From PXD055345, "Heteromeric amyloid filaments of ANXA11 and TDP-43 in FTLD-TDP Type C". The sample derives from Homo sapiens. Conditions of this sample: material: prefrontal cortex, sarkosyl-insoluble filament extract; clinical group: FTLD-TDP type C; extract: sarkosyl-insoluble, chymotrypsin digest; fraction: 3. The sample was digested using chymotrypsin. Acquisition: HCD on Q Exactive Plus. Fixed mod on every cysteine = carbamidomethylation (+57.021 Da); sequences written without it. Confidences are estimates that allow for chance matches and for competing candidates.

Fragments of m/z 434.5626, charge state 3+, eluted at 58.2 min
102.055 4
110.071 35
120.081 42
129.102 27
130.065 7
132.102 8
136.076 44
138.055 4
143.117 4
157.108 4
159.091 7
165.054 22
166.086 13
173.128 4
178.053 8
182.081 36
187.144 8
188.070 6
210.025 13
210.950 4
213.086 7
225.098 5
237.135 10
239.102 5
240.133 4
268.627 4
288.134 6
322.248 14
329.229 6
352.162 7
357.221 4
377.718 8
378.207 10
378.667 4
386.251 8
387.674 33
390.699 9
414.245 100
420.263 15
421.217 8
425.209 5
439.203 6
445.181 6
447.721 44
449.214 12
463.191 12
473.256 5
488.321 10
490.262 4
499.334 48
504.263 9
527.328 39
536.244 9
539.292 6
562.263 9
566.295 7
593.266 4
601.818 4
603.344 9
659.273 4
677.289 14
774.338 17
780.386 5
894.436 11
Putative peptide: CHRVINNLLY (good)
Modifications: only the fixed ones
Elemental formula: C57H92N18O15S
Theoretical neutral mass: 1300.6710 Da
Intensity explained: 24%
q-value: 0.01
Neutral mass: 1300.666 Da
Identified fragments: 110.071 (imm. H); 136.076 (imm. Y); 182.081 (y1); 268.627 (b4-NH3++); 390.699 (b6++); 439.203 (b7-NH3++); 447.721 (b7++); 504.263 (b8++); 536.244 (b4-NH3); 780.386 (b6); 894.436 (b7)